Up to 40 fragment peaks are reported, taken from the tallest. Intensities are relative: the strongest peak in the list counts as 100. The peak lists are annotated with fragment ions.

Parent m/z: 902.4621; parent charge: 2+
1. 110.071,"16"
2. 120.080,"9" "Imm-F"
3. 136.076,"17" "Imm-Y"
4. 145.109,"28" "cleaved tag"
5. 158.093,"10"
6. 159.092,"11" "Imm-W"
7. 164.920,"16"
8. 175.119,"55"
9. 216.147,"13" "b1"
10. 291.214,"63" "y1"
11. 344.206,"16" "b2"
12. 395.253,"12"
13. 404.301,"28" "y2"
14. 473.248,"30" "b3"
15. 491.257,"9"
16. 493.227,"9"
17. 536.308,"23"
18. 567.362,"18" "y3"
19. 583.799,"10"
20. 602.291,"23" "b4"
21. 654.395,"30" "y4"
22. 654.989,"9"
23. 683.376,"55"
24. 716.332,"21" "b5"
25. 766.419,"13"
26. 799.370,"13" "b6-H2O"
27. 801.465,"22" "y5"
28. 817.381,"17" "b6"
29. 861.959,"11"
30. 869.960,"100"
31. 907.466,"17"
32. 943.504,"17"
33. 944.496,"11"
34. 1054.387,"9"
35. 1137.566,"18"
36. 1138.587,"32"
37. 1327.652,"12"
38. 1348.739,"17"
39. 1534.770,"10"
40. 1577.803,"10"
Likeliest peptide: [iTRAQ4plex]-AQEENTWFSYLK[iTRAQ4plex]
Est. probability: 0.99
PTMs: an iTRAQ 4-plex tag on the N-terminus and an iTRAQ 4-plex tag on K12
Monoisotopic mass: 1802.9083 Da
Error: +0.8 ppm
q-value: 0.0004

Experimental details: Organism: Mus musculus. Enzyme: trypsin. Mass spectrometer used: Q Exactive.